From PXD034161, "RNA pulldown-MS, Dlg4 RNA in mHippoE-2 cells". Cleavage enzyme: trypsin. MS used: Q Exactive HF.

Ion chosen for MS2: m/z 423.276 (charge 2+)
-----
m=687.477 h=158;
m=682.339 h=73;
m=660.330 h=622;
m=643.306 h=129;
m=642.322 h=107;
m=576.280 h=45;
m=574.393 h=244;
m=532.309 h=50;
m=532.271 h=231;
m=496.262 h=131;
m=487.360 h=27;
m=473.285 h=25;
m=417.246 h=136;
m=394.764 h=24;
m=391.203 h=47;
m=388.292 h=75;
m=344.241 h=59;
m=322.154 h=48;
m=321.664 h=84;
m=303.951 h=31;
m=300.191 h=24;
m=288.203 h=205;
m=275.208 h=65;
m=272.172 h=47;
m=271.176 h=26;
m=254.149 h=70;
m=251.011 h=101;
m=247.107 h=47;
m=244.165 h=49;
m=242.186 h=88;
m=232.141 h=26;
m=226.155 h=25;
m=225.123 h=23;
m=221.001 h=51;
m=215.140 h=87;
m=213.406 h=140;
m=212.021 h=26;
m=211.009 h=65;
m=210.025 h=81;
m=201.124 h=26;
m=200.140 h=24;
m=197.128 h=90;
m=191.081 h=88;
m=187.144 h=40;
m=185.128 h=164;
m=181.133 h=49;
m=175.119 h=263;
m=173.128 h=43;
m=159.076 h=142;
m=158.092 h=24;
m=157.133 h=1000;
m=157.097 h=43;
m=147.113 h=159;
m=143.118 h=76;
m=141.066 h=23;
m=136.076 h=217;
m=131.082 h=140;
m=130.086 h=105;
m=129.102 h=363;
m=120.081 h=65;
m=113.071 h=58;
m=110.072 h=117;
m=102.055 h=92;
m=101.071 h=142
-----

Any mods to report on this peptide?
None to report.

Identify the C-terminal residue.
Lysine, symbol K.

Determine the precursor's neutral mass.
It comes to 844.537 Da, via (m/z − 1.00728) × 2.

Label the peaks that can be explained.
m/z 147.113: y_1 +K
m/z 275.208: y_2 +K
m/z 388.292: y_3 +L
m/z 487.360: y_4 +V
m/z 574.393: y_5 +S
m/z 687.477: y_6 +L
m/z 344.241: y_6^2
m/z 394.764: y_7^2 +T
m/z 159.076: b_2 +GT
m/z 129.102: y_1-H2O
m/z 130.086: y_1-NH3
m/z 141.066: b_2-H2O
m/z 254.149: b_3-H2O
m/z 131.082: a_2
m/z 244.165: a_3

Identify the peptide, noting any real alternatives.
GTLSVLKK, 99%

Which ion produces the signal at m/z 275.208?
Peak m/z 275.208 -> y_2: the last 2 residues (KK), charge 1+.